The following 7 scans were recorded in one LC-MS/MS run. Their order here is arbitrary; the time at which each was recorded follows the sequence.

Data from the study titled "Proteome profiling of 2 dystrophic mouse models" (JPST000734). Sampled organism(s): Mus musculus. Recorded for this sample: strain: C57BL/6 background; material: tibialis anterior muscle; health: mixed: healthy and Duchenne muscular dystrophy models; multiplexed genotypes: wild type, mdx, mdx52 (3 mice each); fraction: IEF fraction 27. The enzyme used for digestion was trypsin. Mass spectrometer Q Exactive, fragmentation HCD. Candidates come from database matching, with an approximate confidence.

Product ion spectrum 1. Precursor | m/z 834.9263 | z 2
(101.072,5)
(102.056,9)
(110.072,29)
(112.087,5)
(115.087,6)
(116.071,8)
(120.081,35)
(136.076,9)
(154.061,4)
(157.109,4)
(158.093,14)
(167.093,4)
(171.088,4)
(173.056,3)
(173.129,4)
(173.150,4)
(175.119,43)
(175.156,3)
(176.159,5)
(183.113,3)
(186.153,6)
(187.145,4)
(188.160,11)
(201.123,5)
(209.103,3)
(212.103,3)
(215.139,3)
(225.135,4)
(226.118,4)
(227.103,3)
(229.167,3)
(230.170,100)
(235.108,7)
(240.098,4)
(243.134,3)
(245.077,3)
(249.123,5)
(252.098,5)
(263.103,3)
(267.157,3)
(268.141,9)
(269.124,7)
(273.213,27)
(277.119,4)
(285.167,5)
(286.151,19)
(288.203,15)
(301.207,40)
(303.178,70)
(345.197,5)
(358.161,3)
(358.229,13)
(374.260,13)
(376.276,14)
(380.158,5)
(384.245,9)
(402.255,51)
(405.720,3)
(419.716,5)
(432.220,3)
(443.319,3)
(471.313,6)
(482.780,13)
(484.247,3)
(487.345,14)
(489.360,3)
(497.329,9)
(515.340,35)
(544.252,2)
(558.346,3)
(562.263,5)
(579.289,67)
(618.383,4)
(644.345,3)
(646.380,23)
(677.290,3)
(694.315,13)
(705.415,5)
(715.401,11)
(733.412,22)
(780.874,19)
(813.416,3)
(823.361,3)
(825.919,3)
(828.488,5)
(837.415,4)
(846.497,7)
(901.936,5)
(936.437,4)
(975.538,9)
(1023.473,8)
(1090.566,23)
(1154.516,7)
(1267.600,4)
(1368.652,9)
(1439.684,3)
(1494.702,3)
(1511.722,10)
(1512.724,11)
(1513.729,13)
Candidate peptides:
#1 [TMT6plex]-ATIMSLEDFEQR (0.99)
Annotated peaks: 101.072 is imm(Q), 102.056 is imm(E), 112.087 is imm(R-NH3), 120.081 is imm(F), 157.109 is y1-H2O, 158.093 is y1-NH3, 173.129 is internal SL-CO, 175.119 is y1, 183.113 is internal SL-H2O, 187.145 is internal TI-CO, 201.123 is internal SL, 215.139 is internal TI, 230.170 is tag ion, 235.108 is internal DF-CO, 243.134 is internal LE, 245.077 is internal ED, 249.123 is internal FE-CO, 263.103 is internal DF, 273.213 is a1, 277.119 is internal FE, 285.167 is y2-H2O, 286.151 is y2-NH3, 301.207 is b1, 303.178 is y2, 358.161 is internal LED, 374.260 is a2, 384.245 is b2-H2O, 402.255 is b2, 432.220 is y3, 487.345 is a3, 497.329 is b3-H2O, 515.340 is b3, 562.263 is y4-NH3, 579.289 is y4, 618.383 is a4, 646.380 is b4, 677.290 is y5-NH3, 694.315 is y5, 705.415 is a5, 715.401 is b5-H2O, 733.412 is b5, 823.361 is y6, 825.919 is precursor-H2O++, 828.488 is b6-H2O, 846.497 is b6, 936.437 is y7, 975.538 is b7, 1023.473 is y8, 1090.566 is b8, 1154.516 is y9, 1267.600 is y10, 1368.652 is y11
Recorded at 52.6 min

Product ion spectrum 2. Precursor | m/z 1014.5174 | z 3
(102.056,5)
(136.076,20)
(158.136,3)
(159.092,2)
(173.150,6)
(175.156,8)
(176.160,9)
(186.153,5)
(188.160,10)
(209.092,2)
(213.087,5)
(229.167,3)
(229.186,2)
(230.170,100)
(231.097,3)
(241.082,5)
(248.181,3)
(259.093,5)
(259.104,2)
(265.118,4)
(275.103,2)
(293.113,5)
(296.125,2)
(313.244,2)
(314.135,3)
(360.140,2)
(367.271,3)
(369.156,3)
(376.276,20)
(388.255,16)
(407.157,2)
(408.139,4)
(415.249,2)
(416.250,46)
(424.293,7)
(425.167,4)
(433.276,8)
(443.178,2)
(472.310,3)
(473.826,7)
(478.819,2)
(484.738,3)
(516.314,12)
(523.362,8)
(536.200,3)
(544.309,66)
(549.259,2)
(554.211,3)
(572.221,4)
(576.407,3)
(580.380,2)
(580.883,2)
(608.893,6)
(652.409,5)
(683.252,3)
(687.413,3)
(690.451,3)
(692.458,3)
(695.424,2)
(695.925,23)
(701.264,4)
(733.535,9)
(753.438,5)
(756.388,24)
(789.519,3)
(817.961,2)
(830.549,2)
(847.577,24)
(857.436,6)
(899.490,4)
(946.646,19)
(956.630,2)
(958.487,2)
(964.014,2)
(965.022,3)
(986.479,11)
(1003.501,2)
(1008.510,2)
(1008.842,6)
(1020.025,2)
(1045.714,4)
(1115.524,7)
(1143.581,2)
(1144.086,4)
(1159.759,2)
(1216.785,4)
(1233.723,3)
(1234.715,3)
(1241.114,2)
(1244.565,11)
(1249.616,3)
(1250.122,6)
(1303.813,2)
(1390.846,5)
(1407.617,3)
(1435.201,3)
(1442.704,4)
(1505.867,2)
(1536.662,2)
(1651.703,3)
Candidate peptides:
#1 [TMT6plex]-WQPDTEEEYEDSSGNVVNK[TMT6plex]K[TMT6plex] (0.99)
Annotated peaks: 102.056 is imm(E), 136.076 is imm(Y), 159.092 is imm(W), 213.087 is internal PD, 230.170 is tag ion, 231.097 is internal TE, 241.082 is internal EE-H2O, 259.093 is internal EE, 259.104 is internal SGN, 265.118 is internal EY-CO, 275.103 is internal EY-H2O, 293.113 is internal EY, 296.125 is internal PDT-H2O, 314.135 is internal PDT, 360.140 is internal TEE, 367.271 is y2++, 376.276 is y1, 388.255 is a1, 408.139 is internal YED, 416.250 is b1, 424.293 is y3++, 443.178 is internal PDTE, 472.310 is internal NK[TMT6plex], 473.826 is y4++, 516.314 is a2, 523.362 is y5++, 544.309 is b2, 572.221 is internal PDTEE, 580.380 is y6++, 580.883 is y6++ M+1, 608.893 is y7++, 652.409 is y8++, 687.413 is y9-NH3++, 695.925 is y9++, 701.264 is internal PDTEEE, 733.535 is y2, 753.438 is y10++, 756.388 is b4, 817.961 is y11++, 830.549 is y3-NH3, 847.577 is y3, 857.436 is b5, 899.490 is y12++, 946.646 is y4, 958.487 is a6, 964.014 is y13++, 986.479 is b6, 1008.510 is precursor-H2O+++, 1008.842 is precursor-NH3+++, 1020.025 is y14-NH3++, 1045.714 is y5, 1115.524 is b7, 1143.581 is y16++, 1144.086 is y16++ M+1, 1159.759 is y6, 1216.785 is y7, 1241.114 is y18-NH3++, 1244.565 is b8, 1249.616 is y18++, 1250.122 is y18++ M+1, 1303.813 is y8, 1390.846 is y9, 1407.617 is b9, 1505.867 is y10, 1536.662 is b10, 1651.703 is b11
Recorded at 40.6 min

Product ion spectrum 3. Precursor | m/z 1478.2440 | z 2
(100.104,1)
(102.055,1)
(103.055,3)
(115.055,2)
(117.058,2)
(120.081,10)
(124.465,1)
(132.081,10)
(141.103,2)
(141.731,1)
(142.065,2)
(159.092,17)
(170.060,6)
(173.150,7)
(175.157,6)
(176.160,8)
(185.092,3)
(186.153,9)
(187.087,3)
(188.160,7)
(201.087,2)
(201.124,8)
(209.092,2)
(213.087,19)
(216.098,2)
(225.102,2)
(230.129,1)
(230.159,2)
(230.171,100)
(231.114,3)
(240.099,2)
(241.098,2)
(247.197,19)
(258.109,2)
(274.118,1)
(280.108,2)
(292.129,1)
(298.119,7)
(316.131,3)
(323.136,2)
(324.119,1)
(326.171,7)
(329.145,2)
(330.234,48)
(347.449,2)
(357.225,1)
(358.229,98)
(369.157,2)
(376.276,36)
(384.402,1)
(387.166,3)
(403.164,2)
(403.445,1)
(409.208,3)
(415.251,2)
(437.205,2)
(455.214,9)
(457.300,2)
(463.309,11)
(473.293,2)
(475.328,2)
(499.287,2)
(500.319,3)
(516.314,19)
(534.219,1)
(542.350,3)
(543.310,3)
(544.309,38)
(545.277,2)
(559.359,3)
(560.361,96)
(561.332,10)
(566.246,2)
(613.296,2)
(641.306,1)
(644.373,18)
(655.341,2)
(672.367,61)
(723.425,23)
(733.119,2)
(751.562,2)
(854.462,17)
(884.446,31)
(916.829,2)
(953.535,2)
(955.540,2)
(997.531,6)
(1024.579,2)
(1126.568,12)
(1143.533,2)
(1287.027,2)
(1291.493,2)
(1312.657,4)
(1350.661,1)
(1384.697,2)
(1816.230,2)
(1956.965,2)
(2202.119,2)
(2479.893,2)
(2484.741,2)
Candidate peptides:
#1 [TMT6plex]-QWQPDIEWAEQFSGAVMYPSK[TMT6plex] (0.99)
Annotated peaks: 102.055 is imm(E), 120.081 is imm(F), 159.092 is imm(W), 185.092 is internal PS, 201.087 is internal AE, 213.087 is internal PD, 216.098 is internal SGA, 230.171 is tag ion, 240.099 is internal EQ-H2O, 258.109 is internal EQ, 274.118 is internal FSG-H2O, 292.129 is internal FSG, 298.119 is internal EW-H2O, 316.131 is internal EW, 326.171 is internal PDI, 329.145 is internal AEQ, 330.234 is a1, 358.229 is b1, 369.157 is internal EWA-H2O, 376.276 is y1, 387.166 is internal EWA, 455.214 is internal PDIE, 463.309 is y2, 516.314 is a2, 542.350 is y3-H2O, 544.309 is b2, 560.361 is y3, 644.373 is a3, 655.341 is b3-NH3, 672.367 is b3, 723.425 is y4, 854.462 is y5, 884.446 is b5, 953.535 is y6, 997.531 is b6, 1024.579 is y7, 1126.568 is b7, 1312.657 is b8
Recorded at 59.4 min

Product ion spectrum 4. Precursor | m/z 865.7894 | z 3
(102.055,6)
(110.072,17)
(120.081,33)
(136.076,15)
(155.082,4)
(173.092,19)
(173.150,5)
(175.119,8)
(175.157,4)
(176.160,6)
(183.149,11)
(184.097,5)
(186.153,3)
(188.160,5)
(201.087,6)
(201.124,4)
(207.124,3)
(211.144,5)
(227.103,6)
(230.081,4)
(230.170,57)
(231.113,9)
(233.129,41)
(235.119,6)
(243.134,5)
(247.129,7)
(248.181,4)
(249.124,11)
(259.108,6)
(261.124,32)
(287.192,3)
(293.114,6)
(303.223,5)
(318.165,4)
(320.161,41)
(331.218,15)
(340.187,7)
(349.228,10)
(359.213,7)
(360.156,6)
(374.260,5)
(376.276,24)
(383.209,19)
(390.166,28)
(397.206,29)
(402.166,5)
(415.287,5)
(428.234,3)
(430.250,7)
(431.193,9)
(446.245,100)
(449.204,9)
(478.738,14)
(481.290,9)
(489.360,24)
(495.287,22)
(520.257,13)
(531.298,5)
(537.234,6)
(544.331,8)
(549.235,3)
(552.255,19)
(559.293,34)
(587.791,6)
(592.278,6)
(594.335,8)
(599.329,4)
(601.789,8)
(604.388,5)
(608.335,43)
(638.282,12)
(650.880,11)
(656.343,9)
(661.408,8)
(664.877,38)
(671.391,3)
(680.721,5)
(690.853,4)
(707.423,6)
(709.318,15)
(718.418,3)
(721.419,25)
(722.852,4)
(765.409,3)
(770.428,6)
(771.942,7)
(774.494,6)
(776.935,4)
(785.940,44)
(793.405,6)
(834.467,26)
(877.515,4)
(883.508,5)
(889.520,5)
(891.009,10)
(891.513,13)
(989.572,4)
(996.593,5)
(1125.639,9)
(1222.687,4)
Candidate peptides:
#1 [TMT6plex]-EAEPHYM[Oxidation]VLEYVDLGDLK[TMT6plex] (0.99)
Annotated peaks: 102.055 is imm(E), 110.072 is imm(H), 136.076 is imm(Y), 230.170 is tag ion, 331.218 is a1, 359.213 is b1, 376.276 is y1, 397.206 is b5++, 430.250 is b2, 478.738 is b6++, 489.360 is y2, 531.298 is a3, 552.255 is b7++, 559.293 is b3, 601.789 is b8++, 604.388 is y3, 656.343 is b4, 661.408 is y4, 722.852 is b10++, 765.409 is a5, 774.494 is y5, 793.405 is b5, 889.520 is y6
Recorded at 53.9 min

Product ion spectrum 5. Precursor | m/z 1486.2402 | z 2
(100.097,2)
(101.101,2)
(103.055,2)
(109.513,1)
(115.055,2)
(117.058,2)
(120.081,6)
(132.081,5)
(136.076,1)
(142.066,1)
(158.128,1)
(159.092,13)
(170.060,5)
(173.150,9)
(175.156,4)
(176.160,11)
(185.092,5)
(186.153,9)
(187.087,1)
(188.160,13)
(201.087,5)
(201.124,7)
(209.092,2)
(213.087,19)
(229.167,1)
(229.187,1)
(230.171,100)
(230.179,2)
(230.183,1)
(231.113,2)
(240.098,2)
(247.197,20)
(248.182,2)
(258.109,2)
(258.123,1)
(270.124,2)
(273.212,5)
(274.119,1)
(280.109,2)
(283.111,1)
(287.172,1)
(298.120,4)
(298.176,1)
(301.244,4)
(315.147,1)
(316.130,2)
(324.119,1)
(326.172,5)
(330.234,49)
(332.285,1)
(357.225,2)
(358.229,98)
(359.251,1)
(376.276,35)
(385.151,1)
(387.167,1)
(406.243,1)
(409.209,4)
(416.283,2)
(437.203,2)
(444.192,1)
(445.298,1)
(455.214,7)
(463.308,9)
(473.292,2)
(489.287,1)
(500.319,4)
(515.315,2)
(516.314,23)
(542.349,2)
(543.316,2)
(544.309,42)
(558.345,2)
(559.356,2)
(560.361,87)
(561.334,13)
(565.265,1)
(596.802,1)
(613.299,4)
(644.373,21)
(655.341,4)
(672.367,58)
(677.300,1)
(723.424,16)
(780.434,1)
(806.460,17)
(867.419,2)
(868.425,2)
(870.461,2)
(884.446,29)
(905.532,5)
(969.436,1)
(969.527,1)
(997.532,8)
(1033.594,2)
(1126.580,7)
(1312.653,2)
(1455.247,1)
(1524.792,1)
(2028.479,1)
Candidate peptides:
#1 [TMT6plex]-QWQPDIEWAEQFSGAVM[Oxidation]YPSK[TMT6plex] (0.99)
Annotated peaks: 120.081 is imm(F), 136.076 is imm(Y), 159.092 is imm(W), 185.092 is internal PS, 201.087 is internal AE, 213.087 is internal PD, 230.171 is tag ion, 240.098 is internal EQ-H2O, 258.109 is internal EQ, 258.123 is internal WA, 298.120 is internal EW-H2O, 315.147 is internal WQ, 316.130 is internal EW, 326.172 is internal PDI, 330.234 is a1, 358.229 is b1, 359.251 is y1-NH3, 376.276 is y1, 387.167 is internal EWA, 445.298 is y2-H2O, 455.214 is internal PDIE, 463.308 is y2, 516.314 is a2, 542.349 is y3-H2O, 544.309 is b2, 560.361 is y3, 644.373 is a3, 655.341 is b3-NH3, 672.367 is b3, 723.424 is y4, 806.460 is y5-CH4SO, 867.419 is b5-NH3, 868.425 is b5-NH3 M+1, 870.461 is y5, 884.446 is b5, 905.532 is y6-CH4SO, 969.527 is y6, 997.532 is b6, 1033.594 is y8-CH4SO, 1126.580 is b7, 1312.653 is b8, 1524.792 is y12-CH4SO
Recorded at 58.3 min

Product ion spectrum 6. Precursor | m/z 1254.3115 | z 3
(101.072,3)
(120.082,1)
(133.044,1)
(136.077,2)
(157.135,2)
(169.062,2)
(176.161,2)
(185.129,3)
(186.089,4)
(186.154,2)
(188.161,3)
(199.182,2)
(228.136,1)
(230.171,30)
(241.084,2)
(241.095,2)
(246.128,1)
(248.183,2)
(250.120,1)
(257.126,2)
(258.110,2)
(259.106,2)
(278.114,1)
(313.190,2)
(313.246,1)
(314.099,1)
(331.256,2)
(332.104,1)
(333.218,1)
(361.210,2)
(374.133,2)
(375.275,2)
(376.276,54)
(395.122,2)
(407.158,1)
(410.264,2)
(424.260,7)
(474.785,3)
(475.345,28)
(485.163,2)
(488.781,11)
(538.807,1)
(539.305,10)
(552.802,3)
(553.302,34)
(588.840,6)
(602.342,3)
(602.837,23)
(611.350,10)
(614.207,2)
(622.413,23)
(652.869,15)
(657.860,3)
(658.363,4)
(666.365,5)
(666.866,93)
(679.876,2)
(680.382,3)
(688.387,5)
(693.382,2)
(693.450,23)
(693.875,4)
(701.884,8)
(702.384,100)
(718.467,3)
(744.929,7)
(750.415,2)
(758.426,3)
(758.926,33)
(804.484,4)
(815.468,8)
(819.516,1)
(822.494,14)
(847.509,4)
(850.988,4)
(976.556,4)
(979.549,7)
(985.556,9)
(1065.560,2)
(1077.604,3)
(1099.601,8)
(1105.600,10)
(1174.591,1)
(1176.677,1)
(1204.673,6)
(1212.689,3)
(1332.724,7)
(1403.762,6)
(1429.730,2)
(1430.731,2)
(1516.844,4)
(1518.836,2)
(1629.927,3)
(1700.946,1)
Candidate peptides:
#1 [TMT6plex]-MK[TMT6plex]EEEVEALLAGQEDSNGC[Carbamidomethyl]INYEAFVK[TMT6plex] (0.99)
Annotated peaks: 101.072 is imm(Q), 120.082 is imm(F), 133.044 is imm(C(cam)), 136.077 is imm(Y), 230.171 is tag ion, 241.095 is internal SNG-H2O, 257.126 is internal AGQ, 259.106 is internal SNG, 332.104 is internal NGC[Carbamidomethyl], 333.218 is a1, 361.210 is b1, 374.133 is internal DSNG, 376.276 is y1, 407.158 is internal NYE, 424.260 is b3++, 475.345 is y2, 488.781 is b4++, 553.302 is b5++, 602.837 is b6++, 622.413 is y3, 693.450 is y4, 693.875 is b8-H2O++, 718.467 is b2, 750.415 is b9-H2O++, 804.484 is y5-H2O, 819.516 is a3, 822.494 is y5, 847.509 is b3, 976.556 is b4, 985.556 is y6, 1077.604 is a5, 1099.601 is y7, 1105.600 is b5, 1176.677 is a6, 1204.673 is b6, 1212.689 is y8, 1429.730 is y10, 1430.731 is y10 M+1
Recorded at 55.3 min

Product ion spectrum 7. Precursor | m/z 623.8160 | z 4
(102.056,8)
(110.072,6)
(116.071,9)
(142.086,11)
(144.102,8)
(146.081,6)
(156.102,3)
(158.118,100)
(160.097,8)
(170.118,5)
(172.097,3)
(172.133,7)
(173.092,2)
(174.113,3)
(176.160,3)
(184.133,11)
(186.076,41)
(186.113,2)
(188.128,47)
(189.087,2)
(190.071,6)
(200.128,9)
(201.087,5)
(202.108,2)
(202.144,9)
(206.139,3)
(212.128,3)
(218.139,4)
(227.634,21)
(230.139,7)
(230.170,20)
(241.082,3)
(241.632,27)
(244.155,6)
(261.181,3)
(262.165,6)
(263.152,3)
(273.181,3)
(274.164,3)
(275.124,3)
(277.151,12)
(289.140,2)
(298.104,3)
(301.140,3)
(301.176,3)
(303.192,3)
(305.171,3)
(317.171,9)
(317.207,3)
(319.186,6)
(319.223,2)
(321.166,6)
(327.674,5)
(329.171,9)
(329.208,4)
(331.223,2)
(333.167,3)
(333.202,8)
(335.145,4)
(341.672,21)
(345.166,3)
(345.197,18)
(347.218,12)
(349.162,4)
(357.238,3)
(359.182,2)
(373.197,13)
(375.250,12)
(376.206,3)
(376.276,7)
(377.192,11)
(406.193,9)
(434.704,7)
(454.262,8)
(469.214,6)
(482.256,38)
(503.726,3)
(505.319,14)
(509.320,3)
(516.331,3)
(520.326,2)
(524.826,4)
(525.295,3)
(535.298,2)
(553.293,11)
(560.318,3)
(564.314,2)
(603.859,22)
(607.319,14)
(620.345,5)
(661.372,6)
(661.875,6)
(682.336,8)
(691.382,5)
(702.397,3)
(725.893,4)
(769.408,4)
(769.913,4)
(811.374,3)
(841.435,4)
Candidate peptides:
#1 [TMT6plex]-DHAEEGSSEDGTK[TMT6plex]ADEK[TMT6plex] (0.99)
Annotated peaks: 102.056 is imm(E), 110.072 is imm(H), 230.170 is tag ion, 241.632 is b2++, 244.155 is y2-H2O++, 277.151 is b3++, 341.672 is b4++, 345.197 is b1, 376.276 is y1, 406.193 is b5++, 434.704 is b6++, 454.262 is a2, 469.214 is b7-H2O++, 482.256 is b2, 505.319 is y2, 516.331 is internal GTK[TMT6plex], 524.826 is y5++, 525.295 is a3, 553.293 is b3, 603.859 is y7++, 620.345 is y3, 661.372 is y8++, 661.875 is y8++ M+1, 682.336 is b4, 691.382 is y4, 725.893 is y9++, 769.408 is y10++, 769.913 is y10++ M+1, 811.374 is b5, 841.435 is y12++
Recorded at 16.8 min